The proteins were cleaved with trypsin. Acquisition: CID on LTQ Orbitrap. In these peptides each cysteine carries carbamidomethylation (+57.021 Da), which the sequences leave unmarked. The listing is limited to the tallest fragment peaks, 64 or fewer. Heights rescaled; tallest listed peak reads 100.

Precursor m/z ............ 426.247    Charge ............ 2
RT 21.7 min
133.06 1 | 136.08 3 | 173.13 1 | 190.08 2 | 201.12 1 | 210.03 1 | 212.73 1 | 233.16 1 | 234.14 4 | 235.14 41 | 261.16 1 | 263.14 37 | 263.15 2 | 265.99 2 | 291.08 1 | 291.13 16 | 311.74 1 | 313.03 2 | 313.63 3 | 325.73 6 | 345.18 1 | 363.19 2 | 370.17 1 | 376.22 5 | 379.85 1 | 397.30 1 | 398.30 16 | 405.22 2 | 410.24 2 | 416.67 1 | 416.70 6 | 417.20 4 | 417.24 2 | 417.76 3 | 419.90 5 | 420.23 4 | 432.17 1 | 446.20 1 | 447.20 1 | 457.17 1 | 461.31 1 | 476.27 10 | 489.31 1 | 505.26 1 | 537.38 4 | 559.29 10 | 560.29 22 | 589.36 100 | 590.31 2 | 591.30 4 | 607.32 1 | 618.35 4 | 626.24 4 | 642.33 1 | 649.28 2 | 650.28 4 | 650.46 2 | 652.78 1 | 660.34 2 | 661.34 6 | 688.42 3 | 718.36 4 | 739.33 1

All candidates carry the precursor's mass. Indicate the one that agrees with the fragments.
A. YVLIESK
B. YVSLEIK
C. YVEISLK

A, YVLIESK. b and y ion matches: 9 for A, 3 for B and 4 for C.

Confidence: 98%
Marked peaks: y5 = 589.36, a2 = 235.14, b2 = 263.14, y4 = 476.27, b3 = 376.22, y2 = 234.14, b5 = 618.35, y6 = 688.42, imm(Y) = 136.08, y3 = 363.19, prec-H2O 2+ = 417.24, b4 = 489.31, y3-H2O = 345.18, a4 = 461.31